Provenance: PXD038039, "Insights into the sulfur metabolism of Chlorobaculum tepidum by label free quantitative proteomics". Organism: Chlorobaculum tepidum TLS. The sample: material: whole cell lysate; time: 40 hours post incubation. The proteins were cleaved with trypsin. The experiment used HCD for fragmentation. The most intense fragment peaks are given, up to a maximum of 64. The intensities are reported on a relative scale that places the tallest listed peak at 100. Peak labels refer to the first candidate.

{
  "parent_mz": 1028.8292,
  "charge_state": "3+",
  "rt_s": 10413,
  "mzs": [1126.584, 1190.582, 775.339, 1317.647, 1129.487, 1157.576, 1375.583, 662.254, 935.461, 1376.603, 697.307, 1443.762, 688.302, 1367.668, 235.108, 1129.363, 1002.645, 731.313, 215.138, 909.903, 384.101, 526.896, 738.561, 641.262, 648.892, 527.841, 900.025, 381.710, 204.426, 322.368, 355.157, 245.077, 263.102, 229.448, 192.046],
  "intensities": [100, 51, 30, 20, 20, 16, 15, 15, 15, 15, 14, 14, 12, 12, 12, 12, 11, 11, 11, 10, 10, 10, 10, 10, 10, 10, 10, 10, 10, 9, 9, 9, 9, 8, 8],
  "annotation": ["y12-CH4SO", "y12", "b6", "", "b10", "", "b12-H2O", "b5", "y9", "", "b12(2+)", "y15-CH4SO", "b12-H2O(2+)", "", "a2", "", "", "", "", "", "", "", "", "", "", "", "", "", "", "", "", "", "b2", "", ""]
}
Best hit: FDFHDLPAGEYTIAGFIPSASGAISPM[+15.9949]TR
Probability: 90%
Competing matches: none close
Mods: oxidation on M27
Precursor error: -1.3 ppm
From protein: SbsA Ig-like domain-containing protein (CT2013, Q8KAY5)
Protein positions: 504-532
Neutral mass: 3083.466 Da
Residues the ladder does not order: F1-D2, F3-D5, P7-E10, Y11-T12, I13-I17, P18-A20, S21-R29